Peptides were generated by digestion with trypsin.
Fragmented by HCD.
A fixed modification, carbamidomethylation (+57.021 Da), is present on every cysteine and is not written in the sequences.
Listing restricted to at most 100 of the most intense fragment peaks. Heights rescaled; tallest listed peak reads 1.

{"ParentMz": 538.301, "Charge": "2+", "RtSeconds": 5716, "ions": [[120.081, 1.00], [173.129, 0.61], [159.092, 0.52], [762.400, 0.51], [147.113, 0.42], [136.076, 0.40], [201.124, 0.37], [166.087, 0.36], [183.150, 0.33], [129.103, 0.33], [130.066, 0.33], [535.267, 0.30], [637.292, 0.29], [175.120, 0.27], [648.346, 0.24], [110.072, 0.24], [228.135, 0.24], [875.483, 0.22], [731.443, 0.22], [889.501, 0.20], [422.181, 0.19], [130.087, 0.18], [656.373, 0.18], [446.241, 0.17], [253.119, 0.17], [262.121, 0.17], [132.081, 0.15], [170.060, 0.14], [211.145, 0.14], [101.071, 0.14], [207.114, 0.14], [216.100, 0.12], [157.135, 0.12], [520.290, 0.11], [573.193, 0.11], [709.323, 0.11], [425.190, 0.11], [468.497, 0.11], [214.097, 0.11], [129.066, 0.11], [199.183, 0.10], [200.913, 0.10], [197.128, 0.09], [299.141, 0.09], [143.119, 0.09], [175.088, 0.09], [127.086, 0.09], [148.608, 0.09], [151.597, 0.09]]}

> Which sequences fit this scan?
SIINLLSCR
Assignment confidence: 0.99
Other candidates: none close

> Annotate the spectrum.
a2	173.13
y1	175.12
b2	201.12
y3	422.18
y4	535.27
y5	648.35
y6	762.40
y7	875.48

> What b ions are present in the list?
b2.

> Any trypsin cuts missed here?
It has none.